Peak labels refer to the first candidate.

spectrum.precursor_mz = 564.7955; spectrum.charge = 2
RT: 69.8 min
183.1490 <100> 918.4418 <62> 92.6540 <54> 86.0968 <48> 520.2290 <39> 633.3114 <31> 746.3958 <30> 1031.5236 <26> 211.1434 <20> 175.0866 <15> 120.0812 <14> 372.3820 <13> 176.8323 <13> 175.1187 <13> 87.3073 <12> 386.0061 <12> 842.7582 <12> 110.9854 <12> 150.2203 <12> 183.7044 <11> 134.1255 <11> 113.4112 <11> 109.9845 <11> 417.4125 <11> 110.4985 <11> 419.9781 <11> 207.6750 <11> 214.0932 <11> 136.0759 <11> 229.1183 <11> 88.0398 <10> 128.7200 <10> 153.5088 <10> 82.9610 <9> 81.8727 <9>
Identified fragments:
y1 +R	175.1187
y4 +NAC[+57.0215]	520.2290
y5 +I	633.3114
y6 +L	746.3958
y8 +GD	918.4418
y9 +L	1031.5236
b2 +PL	211.1434
a2	183.1490
DL internal	229.1183
imm L/I	86.0968
imm D	88.0398
Candidate: PLGDLINAC[+57.0215]R
Chance of being right: 99%
Calculated monoisotopic mass: 1127.5757 Da; Bonds covered: 6 of 9; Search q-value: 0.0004; Protein's organism: Sparus aurata; Neutral mass: 1127.576 Da; Residues whose order the peaks leave open: G3-D4, N7-C9

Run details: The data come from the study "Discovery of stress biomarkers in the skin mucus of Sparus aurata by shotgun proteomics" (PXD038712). Organism(s): Sparus aurata. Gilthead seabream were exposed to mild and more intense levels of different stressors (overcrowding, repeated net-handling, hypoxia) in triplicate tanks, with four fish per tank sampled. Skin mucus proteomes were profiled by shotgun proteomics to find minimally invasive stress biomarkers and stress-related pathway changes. Sample conditions: material: skin mucus; treatment: hypoxia. Protein digestion was performed with trypsin. Data acquired on Q Exactive.